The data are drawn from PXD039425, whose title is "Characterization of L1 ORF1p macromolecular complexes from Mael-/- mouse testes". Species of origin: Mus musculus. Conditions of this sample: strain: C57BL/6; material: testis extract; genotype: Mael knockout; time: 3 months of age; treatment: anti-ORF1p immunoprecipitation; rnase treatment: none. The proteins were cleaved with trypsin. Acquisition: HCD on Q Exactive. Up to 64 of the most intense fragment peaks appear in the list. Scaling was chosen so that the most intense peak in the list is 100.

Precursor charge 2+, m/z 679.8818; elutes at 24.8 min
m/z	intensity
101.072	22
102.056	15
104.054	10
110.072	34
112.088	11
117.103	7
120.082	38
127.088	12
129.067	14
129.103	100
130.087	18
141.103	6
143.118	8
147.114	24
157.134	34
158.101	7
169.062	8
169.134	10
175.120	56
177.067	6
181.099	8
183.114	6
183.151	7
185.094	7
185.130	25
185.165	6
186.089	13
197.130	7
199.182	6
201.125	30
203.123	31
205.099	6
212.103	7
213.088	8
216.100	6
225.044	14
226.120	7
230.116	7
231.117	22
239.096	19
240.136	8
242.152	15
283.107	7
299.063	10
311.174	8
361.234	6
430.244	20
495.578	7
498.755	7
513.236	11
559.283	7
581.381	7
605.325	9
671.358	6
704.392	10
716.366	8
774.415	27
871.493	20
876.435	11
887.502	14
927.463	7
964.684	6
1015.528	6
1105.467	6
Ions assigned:
101.072: imm Q
102.056: imm E
104.054: imm M
112.088: imm R-NH3
175.120: y1
203.123: a2
231.117: b2
430.244: y4
559.283: y5
774.415: y7
887.502: y8
Top candidate: MVLQLSKEPSAR - 99%
Modified residues: none
Formula: C58H103N17O18S
Calculated monoisotopic mass: 1357.7388 Da
Matched intensity: 26%
Bonds covered: 6 of 11
Protein match: CCR4-NOT transcription complex subunit 9 (Cnot9, Q9JKY0)
Protein positions: 216-227
Species: Mus musculus
Order not fixed by the main ion series: M1-V2, L3-Q4, S6-K7, P9-A11